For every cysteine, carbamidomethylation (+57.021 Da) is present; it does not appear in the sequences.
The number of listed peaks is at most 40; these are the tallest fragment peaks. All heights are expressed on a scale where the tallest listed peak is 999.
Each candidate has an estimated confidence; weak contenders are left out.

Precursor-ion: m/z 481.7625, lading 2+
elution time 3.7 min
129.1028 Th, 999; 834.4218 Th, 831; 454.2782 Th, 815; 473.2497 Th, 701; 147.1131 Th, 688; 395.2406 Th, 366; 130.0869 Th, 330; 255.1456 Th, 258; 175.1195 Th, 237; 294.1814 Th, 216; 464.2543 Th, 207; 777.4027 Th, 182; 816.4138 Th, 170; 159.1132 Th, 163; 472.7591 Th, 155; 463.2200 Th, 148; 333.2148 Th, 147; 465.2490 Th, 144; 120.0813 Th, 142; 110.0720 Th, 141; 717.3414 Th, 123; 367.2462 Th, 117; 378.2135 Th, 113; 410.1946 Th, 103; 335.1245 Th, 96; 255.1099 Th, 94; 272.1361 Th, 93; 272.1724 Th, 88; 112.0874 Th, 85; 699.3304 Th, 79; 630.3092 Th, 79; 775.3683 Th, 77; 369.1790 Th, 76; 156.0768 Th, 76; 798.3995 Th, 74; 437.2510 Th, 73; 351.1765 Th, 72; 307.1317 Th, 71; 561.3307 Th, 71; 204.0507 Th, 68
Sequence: KGSEVESVK
How sure: 99%
Chemical formula: C40H71N11O16
Theoretical neutral mass: 961.5080 Da
Intensity explained: 56%
Taxon: Homo sapiens
Neutral mass: 961.510 Da
Peak identities: 147.11 (y1+); 333.21 (y3+); 561.33 (y5+); 777.40 (y7+); 834.42 (y8+); 630.31 (b6+); 717.34 (b7+); 816.41 (b8+); 129.10 (y1-H2O+); 130.09 (y1-NH3+); 255.15 (b3-H2O+); 699.33 (b7-H2O+); 798.40 (b8-H2O+); 472.76 (prec-H2O++); 473.25 (prec-NH3++)

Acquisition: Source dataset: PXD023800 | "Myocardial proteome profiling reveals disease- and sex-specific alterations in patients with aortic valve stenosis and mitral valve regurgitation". organism=Homo sapiens. Conditions of this sample: run type: pooled QC; method: Q Exactive HF-X, label-free data-dependent acquisition, unfractionated. The digest was prepared with trypsin. Ion dissociation was performed by HCD.